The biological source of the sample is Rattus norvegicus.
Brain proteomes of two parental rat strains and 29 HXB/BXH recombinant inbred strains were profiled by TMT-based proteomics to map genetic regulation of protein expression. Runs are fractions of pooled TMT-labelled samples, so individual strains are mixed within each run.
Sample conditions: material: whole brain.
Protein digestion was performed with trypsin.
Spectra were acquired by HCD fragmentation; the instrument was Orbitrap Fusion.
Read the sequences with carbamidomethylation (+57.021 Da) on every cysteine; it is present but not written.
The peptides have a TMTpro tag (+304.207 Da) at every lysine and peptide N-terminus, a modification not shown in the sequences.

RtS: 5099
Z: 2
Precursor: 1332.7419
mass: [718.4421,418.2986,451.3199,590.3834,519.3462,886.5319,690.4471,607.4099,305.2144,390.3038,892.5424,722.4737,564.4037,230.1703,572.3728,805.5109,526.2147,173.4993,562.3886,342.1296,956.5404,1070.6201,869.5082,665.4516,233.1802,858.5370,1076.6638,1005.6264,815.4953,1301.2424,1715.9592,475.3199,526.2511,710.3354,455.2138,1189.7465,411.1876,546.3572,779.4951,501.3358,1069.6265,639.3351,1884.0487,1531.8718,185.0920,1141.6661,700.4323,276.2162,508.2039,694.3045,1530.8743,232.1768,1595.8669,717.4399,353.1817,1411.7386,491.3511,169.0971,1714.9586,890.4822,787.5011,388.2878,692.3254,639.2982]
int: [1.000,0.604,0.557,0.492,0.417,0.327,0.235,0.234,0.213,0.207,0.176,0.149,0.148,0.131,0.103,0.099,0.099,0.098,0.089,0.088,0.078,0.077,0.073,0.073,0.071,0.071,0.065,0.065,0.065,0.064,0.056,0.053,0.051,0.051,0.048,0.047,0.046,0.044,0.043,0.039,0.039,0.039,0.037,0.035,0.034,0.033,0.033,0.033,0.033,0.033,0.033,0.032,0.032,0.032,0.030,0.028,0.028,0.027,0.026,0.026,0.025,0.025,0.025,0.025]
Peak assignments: 451.3199: y1; 564.4037: y2; 665.4516: y3; 722.4737: y4; 869.5082: y5; 956.5404: y6; 1069.6265: y7; 418.2986: b1; 519.3462: b2; 590.3834: b3; 718.4421: b4; 815.4953: b5; 886.5319: b6; 1070.6201: b8; 1411.7386: b11; 1595.8669: b13; 805.5109: y5-CH4SO; 892.5424: y6-CH4SO; 1005.6264: y7-CH4SO; 1076.6638: y8-CH4SO; 1189.7465: y9-CH4SO; 1530.8743: y12-CH4SO; 1714.9586: y14-CH4SO; 501.3358: b2-H2O; 572.3728: b3-H2O; 700.4323: b4-H2O; 390.3038: a1; 491.3511: a2; 562.3886: a3; 690.4471: a4; 787.5011: a5; 858.5370: a6; 169.0971: int. PA; 185.0920: int. PS; 342.1296: int. PED; 353.1817: int. PAPS; 411.1876: int. PSPE; 455.2138: int. PEDL; 526.2147: int. PSPED; 526.2511: int. PEDLA; 639.2982: int. PSPEDL; 639.3351: int. PEDLAL; 305.2144: tag ion; 1531.8718: y12-CH4SO iso1
Best match: LTAQPAPSPEDLALSM[Oxidation]GTIK
Confidence: 0.99
Molecular formula: C105[13C]14H200N24[15N]4O37S
Calculated mass: 2663.4701 Da
Mass error: -0.3 ppm
Matched intensity: 84%
Bond coverage: 15 of 19
Residues whose order the peaks leave open: P7-S8, P9-D11, L12-A13